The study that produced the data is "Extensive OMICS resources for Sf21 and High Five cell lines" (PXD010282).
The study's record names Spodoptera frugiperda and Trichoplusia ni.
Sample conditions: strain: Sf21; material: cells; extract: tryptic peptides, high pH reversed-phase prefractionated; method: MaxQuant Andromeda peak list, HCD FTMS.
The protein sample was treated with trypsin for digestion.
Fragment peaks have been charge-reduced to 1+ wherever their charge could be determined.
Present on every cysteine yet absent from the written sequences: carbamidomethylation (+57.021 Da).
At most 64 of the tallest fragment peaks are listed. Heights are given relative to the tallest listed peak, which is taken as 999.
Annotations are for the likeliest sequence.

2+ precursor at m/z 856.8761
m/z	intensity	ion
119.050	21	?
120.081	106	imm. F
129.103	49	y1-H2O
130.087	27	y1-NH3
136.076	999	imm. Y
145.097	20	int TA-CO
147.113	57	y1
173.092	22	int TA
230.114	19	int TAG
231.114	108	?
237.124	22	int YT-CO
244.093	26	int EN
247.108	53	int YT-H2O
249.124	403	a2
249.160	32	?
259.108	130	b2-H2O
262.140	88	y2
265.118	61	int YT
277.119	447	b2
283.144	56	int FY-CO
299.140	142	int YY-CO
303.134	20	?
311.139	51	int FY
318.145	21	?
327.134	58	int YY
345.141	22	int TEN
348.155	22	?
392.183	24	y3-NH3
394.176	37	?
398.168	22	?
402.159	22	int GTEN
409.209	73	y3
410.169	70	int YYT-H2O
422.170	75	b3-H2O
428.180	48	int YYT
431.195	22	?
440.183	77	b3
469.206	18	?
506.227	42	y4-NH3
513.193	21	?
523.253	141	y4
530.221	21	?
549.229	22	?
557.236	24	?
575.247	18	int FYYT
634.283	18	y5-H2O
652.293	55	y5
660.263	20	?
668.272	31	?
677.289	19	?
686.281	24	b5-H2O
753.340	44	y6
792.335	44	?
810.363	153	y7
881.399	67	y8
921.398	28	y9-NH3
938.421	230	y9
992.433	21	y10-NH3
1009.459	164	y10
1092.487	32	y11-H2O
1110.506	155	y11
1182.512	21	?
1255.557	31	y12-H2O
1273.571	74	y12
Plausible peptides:
* EFYYTAGAGTENFDK, 0.99
Elemental formula: C78H105N17O27 | Theoretical neutral mass: 1711.7366 Da | Mass error: +0.6 ppm | Share of listed intensity explained: 89% | Bond coverage: 13 of 14 | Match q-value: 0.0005 | Measured neutral mass: 1711.738 Da